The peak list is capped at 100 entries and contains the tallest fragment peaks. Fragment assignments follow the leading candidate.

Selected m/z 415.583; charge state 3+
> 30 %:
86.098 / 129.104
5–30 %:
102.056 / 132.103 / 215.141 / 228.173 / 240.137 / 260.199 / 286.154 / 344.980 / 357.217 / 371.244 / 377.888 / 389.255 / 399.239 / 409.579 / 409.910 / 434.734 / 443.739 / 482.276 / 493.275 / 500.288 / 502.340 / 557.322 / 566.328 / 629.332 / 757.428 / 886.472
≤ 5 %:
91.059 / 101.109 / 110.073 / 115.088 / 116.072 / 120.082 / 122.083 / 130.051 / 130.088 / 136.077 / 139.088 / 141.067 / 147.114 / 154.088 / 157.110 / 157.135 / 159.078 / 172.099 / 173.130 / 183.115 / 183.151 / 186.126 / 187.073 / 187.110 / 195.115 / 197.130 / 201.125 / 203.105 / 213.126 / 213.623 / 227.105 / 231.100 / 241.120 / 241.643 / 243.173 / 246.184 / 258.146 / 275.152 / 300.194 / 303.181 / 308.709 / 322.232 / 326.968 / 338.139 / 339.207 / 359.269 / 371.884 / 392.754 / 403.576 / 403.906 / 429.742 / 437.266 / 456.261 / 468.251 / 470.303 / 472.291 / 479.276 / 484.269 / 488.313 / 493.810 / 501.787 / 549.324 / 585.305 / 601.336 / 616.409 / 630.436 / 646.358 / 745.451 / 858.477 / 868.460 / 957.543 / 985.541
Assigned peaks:
immonium L/I: 86.098
immonium K: 101.109
immonium E: 102.056
y1: 132.103
internal-IT-H2O: 197.130
internal-TE-CO: 203.105
internal-IT: 215.141
internal-VK: 228.173
internal-TE: 231.100
internal-EK-H2O: 240.137
b4-H2O++: 241.643
y2-NH3: 243.173
internal-EK: 258.146
y2: 260.199
b2: 286.154
y5-NH3++: 300.194
y5++: 308.709
internal-KEV-H2O: 339.207
internal-KEV: 357.217
y3: 359.269
a3: 371.244
b3: 399.239
p-H2O+++: 409.579
p-NH3+++: 409.910
b7-H2O++: 434.734
b7++: 443.739
y4-H2O: 470.303
a4: 472.291
b4-H2O: 482.276
b8-H2O++: 484.269
y4: 488.313
b8++: 493.275
b4: 500.288
b9++: 557.322
a5: 601.336
y5: 616.409
b5: 629.332
y6: 745.451
b6: 757.428
a7: 858.477
b7-H2O: 868.460
b7: 886.472
a8: 957.543
b8: 985.541
Rank 1: REITEKEVKL
Chance of being right: 99%
Mods: none
Theoretical neutral mass: 1243.7136 Da
Protein's organism: Homo sapiens
Precursor neutral mass: 1243.727 Da
Order not shown by the fragments: R1-E2

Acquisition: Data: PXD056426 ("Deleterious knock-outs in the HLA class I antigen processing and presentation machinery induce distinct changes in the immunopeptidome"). Sampled organism(s): Homo sapiens. Sample preparation did not include digestion with a protease. Setup: Q Exactive HF, HCD.